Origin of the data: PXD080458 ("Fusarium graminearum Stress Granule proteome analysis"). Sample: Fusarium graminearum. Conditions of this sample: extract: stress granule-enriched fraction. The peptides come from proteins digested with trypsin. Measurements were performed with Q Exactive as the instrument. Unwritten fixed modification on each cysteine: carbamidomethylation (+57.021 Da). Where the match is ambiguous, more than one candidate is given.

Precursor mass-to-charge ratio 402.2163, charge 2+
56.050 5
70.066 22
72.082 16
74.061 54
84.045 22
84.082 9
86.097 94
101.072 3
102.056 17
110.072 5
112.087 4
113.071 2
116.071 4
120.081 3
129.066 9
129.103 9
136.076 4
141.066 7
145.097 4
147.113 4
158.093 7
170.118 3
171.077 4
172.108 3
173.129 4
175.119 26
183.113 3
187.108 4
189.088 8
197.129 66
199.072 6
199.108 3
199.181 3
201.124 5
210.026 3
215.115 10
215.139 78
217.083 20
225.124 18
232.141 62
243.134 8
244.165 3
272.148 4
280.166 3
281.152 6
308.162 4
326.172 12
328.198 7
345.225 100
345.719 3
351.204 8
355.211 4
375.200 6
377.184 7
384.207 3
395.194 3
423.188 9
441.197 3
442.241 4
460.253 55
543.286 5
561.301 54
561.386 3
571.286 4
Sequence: ELTDLGR, 99%
Mods: none | Elemental formula: C33H58N10O13 | Mass error: -0.5 ppm | Share of listed intensity explained: 72% | Bond coverage: 5 of 6 | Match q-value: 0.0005 | Protein match: Ubiquitin-conjugating enzyme E2-16 kDa (FUG_LOCUS296780, A0A4E9DER5) | Protein positions: 9-15 | Protein's organism: Gibberella zeae | Precursor neutral mass: 802.418 Da
Matched peaks:
- 74.061: imm T
- 84.045: imm E-H2O
- 86.097: imm L/I
- 102.056: a(1)
- 112.087: imm R-NH3
- 158.093: y(1)-NH3
- 175.119: y(1)
- 189.088: int TD-CO
- 199.072: int TD-H2O
- 215.115: y(2)-NH3
- 215.139: a(2)
- 217.083: int TD
- 225.124: b(2)-H2O
- 232.141: y(2)
- 243.134: b(2)
- 272.148: y(5)-H2O^2
- 281.152: y(5)^2
- 326.172: b(3)-H2O
- 328.198: y(3)-NH3
- 345.225: y(3)
- 441.197: b(4)-H2O
- 442.241: y(4)-H2O
- 460.253: y(4)
- 543.286: y(5)-H2O
- 561.301: y(5)